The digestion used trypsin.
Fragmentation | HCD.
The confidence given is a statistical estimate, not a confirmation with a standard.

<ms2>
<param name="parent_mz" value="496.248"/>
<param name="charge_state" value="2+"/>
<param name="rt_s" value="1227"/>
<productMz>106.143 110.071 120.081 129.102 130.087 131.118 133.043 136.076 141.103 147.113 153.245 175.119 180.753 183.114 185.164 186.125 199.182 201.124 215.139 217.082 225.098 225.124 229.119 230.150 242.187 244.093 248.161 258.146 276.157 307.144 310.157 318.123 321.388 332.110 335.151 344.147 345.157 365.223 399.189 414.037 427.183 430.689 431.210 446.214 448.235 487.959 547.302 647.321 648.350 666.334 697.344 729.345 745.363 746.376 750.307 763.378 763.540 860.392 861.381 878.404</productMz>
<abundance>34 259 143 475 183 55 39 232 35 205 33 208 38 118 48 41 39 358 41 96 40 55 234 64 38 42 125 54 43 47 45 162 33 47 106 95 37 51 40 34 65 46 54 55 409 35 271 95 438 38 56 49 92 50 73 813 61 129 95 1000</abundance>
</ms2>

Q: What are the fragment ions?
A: 175.119 (y1) | 335.151 (y2) | 448.235 (y3) | 547.302 (y4) | 648.350 (y5) | 763.378 (y6) | 878.404 (y7) | 229.119 (b2) | 344.147 (b3) | 318.123 (y2-NH3) | 431.210 (y3-NH3) | 745.363 (y6-H2O) | 860.392 (y7-H2O) | 861.381 (y7-NH3) | 427.183 (b4-H2O) | 201.124 (a2) | 217.082 (DT internal) | 332.110 (DDT internal) | 133.043 (imm C(cam))

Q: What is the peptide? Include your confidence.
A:
1. IDDTVIC[Carbamidomethyl]R | 0.99

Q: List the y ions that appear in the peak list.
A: y1, y2, y3, y4, y5, y6 and y7.

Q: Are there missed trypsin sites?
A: It has none.

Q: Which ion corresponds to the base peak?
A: m/z 878.404 is due to y7, that is, the last 7 residues (DDTVICR), charge 1+.

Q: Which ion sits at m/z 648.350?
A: The peak at m/z 648.350 is assigned to y5, which represents the last 5 residues (TVICR), charge 1+.